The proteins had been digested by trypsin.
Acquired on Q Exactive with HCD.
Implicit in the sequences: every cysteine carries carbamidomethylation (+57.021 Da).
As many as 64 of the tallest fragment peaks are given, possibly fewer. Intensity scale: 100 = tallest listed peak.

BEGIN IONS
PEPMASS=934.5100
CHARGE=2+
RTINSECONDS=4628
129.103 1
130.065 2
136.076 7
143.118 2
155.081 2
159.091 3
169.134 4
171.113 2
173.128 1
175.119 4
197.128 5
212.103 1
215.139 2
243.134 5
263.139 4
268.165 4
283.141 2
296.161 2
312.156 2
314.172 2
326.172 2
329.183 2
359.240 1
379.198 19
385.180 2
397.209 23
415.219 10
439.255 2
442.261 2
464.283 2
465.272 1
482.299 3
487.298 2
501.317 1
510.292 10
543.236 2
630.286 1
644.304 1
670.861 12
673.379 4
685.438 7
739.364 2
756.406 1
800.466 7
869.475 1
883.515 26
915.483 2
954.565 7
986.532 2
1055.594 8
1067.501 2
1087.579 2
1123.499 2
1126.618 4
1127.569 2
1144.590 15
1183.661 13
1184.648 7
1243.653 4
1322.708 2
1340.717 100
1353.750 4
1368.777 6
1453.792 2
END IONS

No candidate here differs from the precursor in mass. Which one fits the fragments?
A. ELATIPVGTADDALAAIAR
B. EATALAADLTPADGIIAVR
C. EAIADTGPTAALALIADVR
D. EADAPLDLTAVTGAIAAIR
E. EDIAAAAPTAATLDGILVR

Which one? A, ELATIPVGTADDALAAIAR.

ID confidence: 99%
Interpreted peaks:
175.119  y1 +R
359.240  y3 +IA
501.317  y5 +AA
685.438  y7 +AL
800.466  y8 +D
915.483  y9 +D
986.532  y10 +A
1087.579  y11 +T
1144.590  y12 +G
1243.653  y13 +V
1340.717  y14 +P
670.861  y14^2
1453.792  y15 +I
243.134  b2 +EL
314.172  b3 +A
415.219  b4 +T
1127.569  y12-17
1322.708  y14-18
296.161  b3-18
397.209  b4-18
510.292  b5-18
215.139  a2
169.134  internal PV-28
197.128  internal PV
329.183  internal VGTA